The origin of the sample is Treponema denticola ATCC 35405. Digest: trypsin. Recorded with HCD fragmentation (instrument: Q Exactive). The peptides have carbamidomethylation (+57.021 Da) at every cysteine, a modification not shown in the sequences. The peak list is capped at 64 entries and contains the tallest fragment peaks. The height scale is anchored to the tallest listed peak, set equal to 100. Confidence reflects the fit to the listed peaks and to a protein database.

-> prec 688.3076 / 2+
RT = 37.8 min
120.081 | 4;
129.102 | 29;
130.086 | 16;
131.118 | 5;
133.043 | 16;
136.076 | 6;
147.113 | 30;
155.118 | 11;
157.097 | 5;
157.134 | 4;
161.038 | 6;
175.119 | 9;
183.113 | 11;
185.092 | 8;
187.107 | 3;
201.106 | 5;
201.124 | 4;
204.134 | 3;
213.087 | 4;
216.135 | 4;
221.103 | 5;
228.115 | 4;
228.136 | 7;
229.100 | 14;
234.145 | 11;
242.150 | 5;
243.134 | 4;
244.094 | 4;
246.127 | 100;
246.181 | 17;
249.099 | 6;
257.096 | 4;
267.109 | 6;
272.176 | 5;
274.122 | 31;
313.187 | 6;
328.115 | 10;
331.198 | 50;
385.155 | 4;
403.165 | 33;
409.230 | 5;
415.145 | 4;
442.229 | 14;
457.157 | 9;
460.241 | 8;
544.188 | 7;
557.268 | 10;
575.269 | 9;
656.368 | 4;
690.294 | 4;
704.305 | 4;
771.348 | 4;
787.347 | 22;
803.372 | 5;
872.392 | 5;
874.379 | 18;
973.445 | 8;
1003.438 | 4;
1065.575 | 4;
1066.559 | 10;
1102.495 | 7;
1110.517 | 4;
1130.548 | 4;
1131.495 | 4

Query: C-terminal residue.
K, lysine.

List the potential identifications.
CLEVSPDDEPSK
Confidence: 99%

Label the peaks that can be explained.
| m/z | ion |
|---|---|
| 246.13 | a2 |
| 331.20 | y3 |
| 403.17 | b3 |
| 274.12 | b2 |
| 147.11 | y1 |
| 129.10 | y1-H2O |
| 787.35 | y7 |
| 874.38 | y8 |
| 130.09 | y1-NH3 |
| 133.04 | a1 |
| 442.23 | y4-H2O |
| 234.15 | y2 |
| 328.12 | internal PDD |
| 457.16 | internal PDDE |
| 575.27 | y5 |
| 460.24 | y4 |
| 185.09 | internal SP |
| 973.45 | y9 |
| 1102.50 | y10 |
| 313.19 | y3-H2O |
| 157.10 | internal SP-CO |
| 216.14 | y2-H2O |
| 243.13 | internal LE |
| 415.15 | internal SPDD |
| 213.09 | internal PD |
| 690.29 | y6 |
| 385.16 | b3-H2O |
| 187.11 | internal VS |

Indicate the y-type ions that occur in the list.
y1, y2, y3, y4, y5, y6, y7, y8, y9 and y10.

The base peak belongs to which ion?
The signal at m/z 246.127 corresponds to a2, namely the first 2 residues (CL), charge 1+, minus CO.

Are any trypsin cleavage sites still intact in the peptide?
None were missed.